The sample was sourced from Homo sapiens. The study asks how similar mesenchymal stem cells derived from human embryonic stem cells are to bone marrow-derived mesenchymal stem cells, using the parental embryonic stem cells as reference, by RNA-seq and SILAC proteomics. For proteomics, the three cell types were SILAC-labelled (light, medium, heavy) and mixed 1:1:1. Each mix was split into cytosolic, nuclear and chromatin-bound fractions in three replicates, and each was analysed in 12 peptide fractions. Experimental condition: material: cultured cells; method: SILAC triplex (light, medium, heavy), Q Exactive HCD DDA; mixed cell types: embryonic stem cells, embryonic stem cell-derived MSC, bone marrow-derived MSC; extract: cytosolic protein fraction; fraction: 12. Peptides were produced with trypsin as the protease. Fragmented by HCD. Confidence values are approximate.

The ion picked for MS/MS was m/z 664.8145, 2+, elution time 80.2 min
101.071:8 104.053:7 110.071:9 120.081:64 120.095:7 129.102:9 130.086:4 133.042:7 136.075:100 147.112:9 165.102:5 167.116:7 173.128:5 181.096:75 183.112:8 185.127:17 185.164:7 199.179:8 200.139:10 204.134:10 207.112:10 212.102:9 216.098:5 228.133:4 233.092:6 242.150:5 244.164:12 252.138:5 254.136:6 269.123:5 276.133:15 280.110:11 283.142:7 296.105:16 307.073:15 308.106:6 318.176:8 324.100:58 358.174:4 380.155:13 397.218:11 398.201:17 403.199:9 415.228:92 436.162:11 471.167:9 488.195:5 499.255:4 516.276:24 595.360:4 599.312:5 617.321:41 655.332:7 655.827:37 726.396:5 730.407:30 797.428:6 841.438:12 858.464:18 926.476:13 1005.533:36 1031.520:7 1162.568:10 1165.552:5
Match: YC[+57.0215]FQITTPNGK
Confidence: confident, 99%
Modified residues: carbamidomethylation on C2; Formula: C59H89N15O18S; Precursor mass error: -6.5 ppm; Explained intensity: 64%; Backbone bonds with an ion: 10 of 10; Protein: DCC-interacting protein 13-beta (APPL2, Q8NEU8); Organism: Homo sapiens; Order not fixed by the main ion series: none
Annotated peaks:
101.071 8 imm. Q
104.053 7 ?
110.071 9 ?
120.081 64 imm. F
120.095 7 ?
129.102 9 y1-H2O
130.086 4 y1-NH3
133.042 7 imm. C(cam)
136.075 100 imm. Y
147.112 9 y1
165.102 5 ?
167.116 7 ?
173.128 5 ?
181.096 75 ?
183.112 8 ?
185.127 17 ?
185.164 7 ?
199.179 8 ?
200.139 10 ?
204.134 10 y2
207.112 10 ?
212.102 9 internal PN
216.098 5 ?
228.133 4 ?
233.092 6 ?
242.150 5 internal QI
244.164 12 ?
252.138 5 ?
254.136 6 ?
269.123 5 internal PNG
276.133 15 internal FQ
280.110 11 internal C[+57.0215]F-CO
283.142 7 ?
296.105 16 a2
307.073 15 ?
308.106 6 internal C[+57.0215]F
318.176 8 y3
324.100 58 b2
358.174 4 ?
380.155 13 ?
397.218 11 y4-H2O
398.201 17 y4-NH3
403.199 9 ?
415.228 92 y4
436.162 11 internal C[+57.0215]FQ
471.167 9 b3
488.195 5 ?
499.255 4 ?
516.276 24 y5
595.360 4 ?
599.312 5 y6-H2O
617.321 41 y6
655.332 7 ?
655.827 37 ?
726.396 5 ?
730.407 30 y7
797.428 6 ?
841.438 12 y8-NH3
858.464 18 y8
926.476 13 ?
1005.533 36 y9
1031.520 7 ?
1162.568 10 ?
1165.552 5 y10